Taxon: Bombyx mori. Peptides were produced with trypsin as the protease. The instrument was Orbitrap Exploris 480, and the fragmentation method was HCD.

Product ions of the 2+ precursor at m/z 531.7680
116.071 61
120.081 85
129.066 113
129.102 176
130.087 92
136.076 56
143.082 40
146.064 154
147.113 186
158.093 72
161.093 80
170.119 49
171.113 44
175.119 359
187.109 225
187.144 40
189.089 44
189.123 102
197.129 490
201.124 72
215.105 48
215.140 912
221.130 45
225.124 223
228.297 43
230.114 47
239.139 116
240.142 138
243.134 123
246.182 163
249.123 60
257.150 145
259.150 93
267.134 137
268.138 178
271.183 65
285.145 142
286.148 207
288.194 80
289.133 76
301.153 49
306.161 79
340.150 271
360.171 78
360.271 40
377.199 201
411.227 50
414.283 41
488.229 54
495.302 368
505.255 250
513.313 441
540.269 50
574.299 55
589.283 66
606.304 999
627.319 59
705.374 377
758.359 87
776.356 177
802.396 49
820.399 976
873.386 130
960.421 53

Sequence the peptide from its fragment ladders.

Taking the precursor at m/z 531.7680 with its charge of 2+, we get a neutral mass of 1061.521 Da.

y fragments, read from the C-terminus, starting with one water and one proton (19.018):
y1 175.119: +156.101 = R
y2 306.161: +131.042 = M
y3 377.199: +71.038 = A
y4 505.255: +128.056 = Q
y5 606.304: +101.049 = T
y6 705.374: +99.070 = V
y7 820.399: +115.025 = D
Subtract the last y ion from the whole peptide (MH+): 242.13 = a mass that would fit E + L/I, or K + N

What the steps support is <gap 242.13>DVTQAMR; they leave the rest open.

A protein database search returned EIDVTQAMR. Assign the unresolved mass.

242.13 Da is EI, whose residues add up to 242.127.
Its calculated mass is 1061.518 Da, and the precursor gives 1061.521.

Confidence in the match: 99%
Fragment annotation: 158.093: y1-NH3 | 175.119: y1 | 187.109: int. DV-CO | 201.124: int. VT | 215.105: int. DV | 215.140: a2 | 225.124: b2-H2O | 230.114: int. TQ | 243.134: b2 | 289.133: y2-NH3 | 301.153: int. TQA | 306.161: y2 | 340.150: b3-H2O | 360.171: y3-NH3 | 377.199: y3 | 488.229: y4-NH3 | 505.255: y4 | 540.269: b5-H2O | 589.283: y5-NH3 | 606.304: y5 | 705.374: y6 | 802.396: y7-H2O | 820.399: y7